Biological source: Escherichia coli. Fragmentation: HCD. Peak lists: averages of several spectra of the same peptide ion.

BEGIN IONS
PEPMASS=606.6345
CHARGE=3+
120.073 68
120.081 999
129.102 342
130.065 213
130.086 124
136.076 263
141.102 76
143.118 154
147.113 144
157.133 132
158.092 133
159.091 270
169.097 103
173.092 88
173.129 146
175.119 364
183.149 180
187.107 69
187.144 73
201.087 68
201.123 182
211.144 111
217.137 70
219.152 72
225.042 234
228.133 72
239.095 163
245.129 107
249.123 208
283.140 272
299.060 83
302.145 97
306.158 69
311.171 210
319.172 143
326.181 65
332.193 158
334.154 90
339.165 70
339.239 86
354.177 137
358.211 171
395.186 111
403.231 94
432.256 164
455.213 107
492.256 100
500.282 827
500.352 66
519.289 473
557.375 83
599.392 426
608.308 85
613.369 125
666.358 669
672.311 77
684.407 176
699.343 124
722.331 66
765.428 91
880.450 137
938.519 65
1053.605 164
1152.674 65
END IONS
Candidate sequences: {"E(pyro)GGIFWM(ox)DSLAIPANAK": "high, 99%"}
Molecular formula: C83H124N20O24S
Calculated monoisotopic mass: 1816.8818 Da
Share of listed intensity explained: 38%
From protein: Spermidine/putrescine-binding periplasmic protein (potD, P0AFK9)
Location: 250-266
Organism: Escherichia coli
Order not shown by the fragments: E1-I4, F5-W6, M7-L10, N15-A16
Interpreted peaks: 120.081 = immonium F, 500.282 = y5, 129.102 = y1-H2O, 283.140 = internal PAN, 159.091 = immonium W, 311.171 = a4, 201.123 = y2-NH3, 684.407 = y7, 332.193 = y3, 147.113 = y1, 354.177 = internal PANA, 613.369 = y6, 130.086 = y1-NH3, 403.231 = y4, 672.311 = b6, 228.133 = internal GGI, 339.165 = b4